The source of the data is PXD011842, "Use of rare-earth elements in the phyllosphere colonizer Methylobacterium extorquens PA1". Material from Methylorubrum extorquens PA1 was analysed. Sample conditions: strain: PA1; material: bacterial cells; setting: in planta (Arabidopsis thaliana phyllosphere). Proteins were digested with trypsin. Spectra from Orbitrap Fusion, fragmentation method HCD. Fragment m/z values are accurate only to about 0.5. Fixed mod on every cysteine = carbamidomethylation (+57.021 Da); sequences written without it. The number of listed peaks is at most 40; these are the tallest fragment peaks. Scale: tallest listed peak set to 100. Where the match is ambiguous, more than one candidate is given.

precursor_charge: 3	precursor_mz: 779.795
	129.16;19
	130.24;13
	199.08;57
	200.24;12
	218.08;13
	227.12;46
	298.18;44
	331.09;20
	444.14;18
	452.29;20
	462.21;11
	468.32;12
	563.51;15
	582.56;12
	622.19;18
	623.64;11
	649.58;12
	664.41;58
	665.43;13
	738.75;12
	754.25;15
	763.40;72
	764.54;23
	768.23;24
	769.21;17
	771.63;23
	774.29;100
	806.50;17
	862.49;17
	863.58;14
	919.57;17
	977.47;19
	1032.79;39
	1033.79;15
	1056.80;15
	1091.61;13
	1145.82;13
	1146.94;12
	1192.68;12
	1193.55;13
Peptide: LIALGIKPLIITNDVVTTEDAK
How sure: 99%
Chemical formula: C106H185N25O33; Explained intensity: 63%; Bonds covered: 14 of 21; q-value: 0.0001; Protein: Urease accessory protein UreG 2 (ureG2, A9W297); Residues: 28-49; Measured neutral mass: 2336.363 Da
Explained peaks: 129.16: y1-H2O, 199.08: a2, 218.08: y2, 227.12: b2, 298.18: b3, 444.14: y4-H2O, 462.21: y4, 468.32: b5, 563.51: y5 or b6-H2O, 664.41: y6, 665.43: y6 M+1, 738.75: b14(2+), 763.40: y7, 764.54: y7 M+1, 806.50: b8, 862.49: y8, 919.57: b9, 977.47: y9, 1032.79: b10, 1033.79: b10 M+1, 1091.61: y10, 1145.82: b11, 1146.94: b11 M+1, 1192.68: y11